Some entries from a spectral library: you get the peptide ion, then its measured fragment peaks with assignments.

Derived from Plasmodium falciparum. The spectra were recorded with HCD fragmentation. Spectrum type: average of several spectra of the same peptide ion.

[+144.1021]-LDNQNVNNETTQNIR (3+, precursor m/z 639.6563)
110.072 / 70%
127.087 / 15%
129.103 / 16%
130.050 / 8%
136.076 / 45%
145.109 / 46% <intact tag>
158.093 / 10% <y1-NH3>
175.120 / 49% <y1>
184.072 / 16%
185.057 / 8%
186.124 / 8% <internal NV-CO>
195.041 / 12%
200.140 / 12% <internal NI-CO>
212.068 / 29%
214.120 / 9% <internal NV>
216.099 / 9% <internal NE-CO>
225.099 / 8%
226.083 / 25% <internal NE-H2O>
228.135 / 9% <internal NI>
228.184 / 14%
229.094 / 29% <internal NN>
230.078 / 16% <internal DN>
230.114 / 8% <internal TQ>
230.199 / 8% <a1>
243.110 / 9% <internal NQ>
244.094 / 12% <internal NE>
258.194 / 15% <b1>
259.153 / 13%
288.204 / 16% <y2>
291.216 / 100%
323.100 / 10%
325.650 / 8%
356.674 / 11%
358.137 / 9% <internal DNQ>
366.180 / 8%
373.222 / 42% <b2>
375.184 / 14%
385.221 / 11% <y3-NH3>
388.233 / 10%
402.247 / 27% <y3>
405.260 / 35%
414.724 / 11%
487.267 / 42% <b3>
504.293 / 35%
513.279 / 11% <y4-NH3>
519.304 / 9%
530.308 / 25% <y4>
587.332 / 17% <a4>
598.297 / 8% <b4-NH3>
614.332 / 8% <y5-NH3>
615.325 / 84% <b4>
631.356 / 47% <y5>
684.348 / 9%
701.381 / 13% <a5>
712.343 / 19% <b5-NH3>
729.368 / 86% <b5>
732.404 / 77% <y6>
828.439 / 21% <b6>
843.436 / 9% <y7-H2O>
861.448 / 22% <y7>
958.466 / 9% <y8-NH3>
975.490 / 21% <y8>
1072.510 / 17% <y9-NH3>
1089.534 / 27% <y9>
Probability correct: 0.99

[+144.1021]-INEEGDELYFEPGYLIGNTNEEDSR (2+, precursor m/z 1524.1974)
110.072 / 14%
127.087 / 6% <internal PG-CO>
129.103 / 7%
136.077 / 16% <immonium Y>
145.109 / 41% <intact tag>
155.082 / 5% <internal PG>
158.057 / 9%
158.093 / 10% <y1-NH3>
173.495 / 4%
175.120 / 22% <y1>
184.073 / 5%
212.068 / 4%
215.140 / 5%
216.098 / 9% <internal NT>
226.120 / 5%
228.135 / 10%
228.183 / 9%
229.094 / 10%
230.079 / 7%
230.199 / 13% <a1>
244.094 / 13% <internal NE>
245.077 / 3% <internal DE>
245.126 / 7% <y2-NH3>
258.194 / 18% <b1>
259.093 / 3% <internal EE>
262.152 / 100% <y2>
271.142 / 3%
291.216 / 45%
313.117 / 5%
318.146 / 12% <internal PGY>
331.126 / 8%
342.180 / 3%
372.238 / 19% <b2>
377.180 / 8% <y3>
388.272 / 4%
402.250 / 3%
403.236 / 6%
404.301 / 7%
405.260 / 6%
431.231 / 8% <internal PGYL>
473.287 / 16% <a3>
478.197 / 6%
501.283 / 39% <b3>
506.224 / 8% <y4>
549.232 / 4%
602.330 / 9% <a4>
630.325 / 37% <b4>
687.346 / 12% <b5>
732.285 / 5% <y6-NH3>
749.315 / 5% <y6>
784.358 / 10% <b6-H2O>
802.375 / 71% <b6>
850.358 / 6% <y7>
903.418 / 11% <a7>
913.408 / 7% <b7-H2O>
914.394 / 7% <b7-NH3>
931.417 / 65% <b7>
1021.422 / 18% <y9>
1044.503 / 33% <b8>
1134.507 / 8% <y10>
1207.568 / 8% <b9>
1247.594 / 7% <y11>
1547.698 / 3% <y14-NH3>
1564.733 / 27% <y14>
Probability correct: 0.99

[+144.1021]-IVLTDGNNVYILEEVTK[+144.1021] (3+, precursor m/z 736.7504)
110.071 / 9%
127.087 / 14%
129.102 / 7%
136.076 / 48% <immonium Y>
145.108 / 25% <intact tag>
175.119 / 6%
183.113 / 5% <internal VT-H2O>
191.081 / 4%
197.128 / 5% <internal LT-H2O>
199.180 / 5%
201.123 / 8% <internal VT>
212.067 / 5%
215.139 / 8% <internal LT>
228.182 / 5%
229.118 / 5% <internal EV>
230.198 / 5% <a1>
243.134 / 10% <internal LE>
246.193 / 7%
249.160 / 8%
258.194 / 10% <b1>
259.092 / 4% <internal EE>
269.088 / 6%
289.210 / 4%
291.215 / 100% <y1>
348.237 / 8%
357.262 / 22% <b2>
374.251 / 5% <y2-H2O>
392.263 / 97% <y2>
402.247 / 12%
404.299 / 11%
405.258 / 4%
420.257 / 16%
428.754 / 8%
442.351 / 7% <a3>
468.749 / 6%
470.346 / 34% <b3>
477.755 / 21%
485.163 / 5%
486.268 / 21%
491.332 / 45% <y3>
505.347 / 7%
526.795 / 5%
527.292 / 5%
533.340 / 11%
535.802 / 32%
553.384 / 20% <b4-H2O>
571.393 / 11% <b4>
594.823 / 5%
602.365 / 14% <y4-H2O>
618.367 / 5%
620.375 / 43% <y4>
686.422 / 32% <b5>
731.408 / 10% <y5-H2O>
743.444 / 12% <b6>
749.417 / 38% <y5>
829.490 / 4% <a7>
857.487 / 27% <b7>
862.501 / 31% <y6>
943.532 / 4% <a8>
954.502 / 6% <b8-NH3>
971.529 / 37% <b8>
975.587 / 11% <y7>
1070.597 / 13% <b9>
1138.649 / 7% <y8>
Probability correct: 0.99

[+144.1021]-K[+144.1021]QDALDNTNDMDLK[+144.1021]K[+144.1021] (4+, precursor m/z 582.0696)
145.109 / 7% <intact tag>
195.159 / 7%
209.156 / 4% <b1²⁺>
259.188 / 4%
273.186 / 11% <b2²⁺>
281.700 / 6%
291.215 / 23% <y1>
294.707 / 9%
301.199 / 4%
330.199 / 6%
330.699 / 100% <b3²⁺>
338.251 / 4%
338.751 / 64% <y3²⁺>
366.218 / 17% <b4²⁺>
396.264 / 4% <y4²⁺>
401.263 / 3%
404.299 / 8%
408.763 / 7%
419.311 / 3%
422.760 / 7% <b5²⁺>
429.257 / 4%
430.262 / 4%
461.785 / 36% <y5²⁺>
479.776 / 4%
480.273 / 45% <b6²⁺>
504.258 / 4%
516.290 / 8%
519.296 / 6% <y6²⁺>
528.782 / 3% <b7-NH3²⁺>
532.394 / 9%
537.295 / 17% <b7²⁺>
560.353 / 8%
563.413 / 11% <y2>
572.746 / 5%
572.945 / 9%
573.146 / 7%
573.560 / 3%
576.320 / 16% <y7²⁺>
577.566 / 17% <p-H2O⁴⁺>
577.815 / 35% <p-NH3⁴⁺>
578.064 / 30% <p-NH3⁴⁺+i>
587.818 / 4% <b8²⁺>
596.327 / 3%
626.844 / 16% <y8²⁺>
630.395 / 4%
658.363 / 3%
660.393 / 15% <b3>
675.353 / 7% <y9-NH3²⁺>
676.496 / 12% <y3>
683.866 / 18% <y9²⁺>
693.839 / 4% <b10-NH3²⁺>
702.354 / 9% <b10²⁺>
727.724 / 4%
731.430 / 12% <b4>
732.868 / 4% <y10-NH3²⁺>
741.378 / 13% <y10²⁺>
791.523 / 6% <y4>
797.921 / 6% <y11²⁺>
807.424 / 4%
825.383 / 5% <b12²⁺>
833.439 / 12% <y12²⁺>
844.511 / 3% <b5>
922.561 / 3% <y5>
959.541 / 5% <b6>
Probability correct: 0.99

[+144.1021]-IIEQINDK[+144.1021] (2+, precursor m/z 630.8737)
110.071 / 6%
129.102 / 4%
136.076 / 9%
145.109 / 71% <intact tag>
158.092 / 2%
163.119 / 1%
173.056 / 3%
228.183 / 8%
230.199 / 12% <a1>
240.098 / 2%
246.193 / 5%
258.194 / 21% <b1>
273.205 / 1% <y1-H2O>
274.188 / 2% <y1-NH3>
291.216 / 100% <y1>
301.200 / 3%
345.732 / 1%
346.739 / 4%
348.237 / 3%
359.728 / 2%
371.278 / 6% <b2>
388.233 / 2% <y2-H2O>
388.268 / 4%
390.284 / 10%
402.247 / 3%
404.300 / 3%
406.243 / 11% <y2>
414.274 / 2%
417.306 / 1%
419.268 / 3%
419.312 / 3%
420.260 / 1%
422.257 / 2%
427.263 / 2%
441.262 / 1%
461.322 / 7%
472.327 / 2% <a3>
492.792 / 4%
500.322 / 15% <b3>
503.259 / 4% <y3-NH3>
505.782 / 2%
517.348 / 3%
520.286 / 23% <y3>
550.307 / 9%
563.296 / 7%
571.809 / 5%
575.366 / 6%
581.402 / 2%
600.386 / 2% <a4>
622.365 / 6% <p-NH3²⁺>
628.381 / 14% <b4>
633.371 / 13% <y4>
676.419 / 3%
741.465 / 3% <b5>
743.414 / 2% <y5-H2O>
744.404 / 6% <y5-NH3>
761.430 / 6% <y5>
872.461 / 3% <y6-H2O>
890.472 / 10% <y6>
971.535 / 2%
1003.556 / 10% <y7>
1099.619 / 1%
1116.641 / 5%
Probability correct: 0.99